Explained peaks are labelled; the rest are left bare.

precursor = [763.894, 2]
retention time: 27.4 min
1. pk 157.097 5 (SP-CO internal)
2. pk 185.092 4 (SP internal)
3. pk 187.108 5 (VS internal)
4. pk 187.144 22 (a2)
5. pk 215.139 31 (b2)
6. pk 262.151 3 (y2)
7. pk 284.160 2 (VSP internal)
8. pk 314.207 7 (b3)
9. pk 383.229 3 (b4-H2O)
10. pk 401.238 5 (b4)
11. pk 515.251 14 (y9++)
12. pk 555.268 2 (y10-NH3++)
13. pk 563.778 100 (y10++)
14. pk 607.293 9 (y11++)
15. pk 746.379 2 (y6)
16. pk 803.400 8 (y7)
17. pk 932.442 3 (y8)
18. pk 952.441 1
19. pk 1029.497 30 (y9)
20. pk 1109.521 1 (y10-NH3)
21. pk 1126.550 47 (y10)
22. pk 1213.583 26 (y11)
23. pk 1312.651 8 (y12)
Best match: TLVSPPEGNQEISR
Assignment confidence: 99%
Formula: C64H107N19O24
Share of listed intensity explained: 100%
From protein: Ceramide transfer protein (CERT1, Q9Y5P4)
Organism: Homo sapiens
Order not fixed by the main ion series: T1-L2, N9-I12, S13-R14

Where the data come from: The sample derives from Homo sapiens. Frag. method: HCD.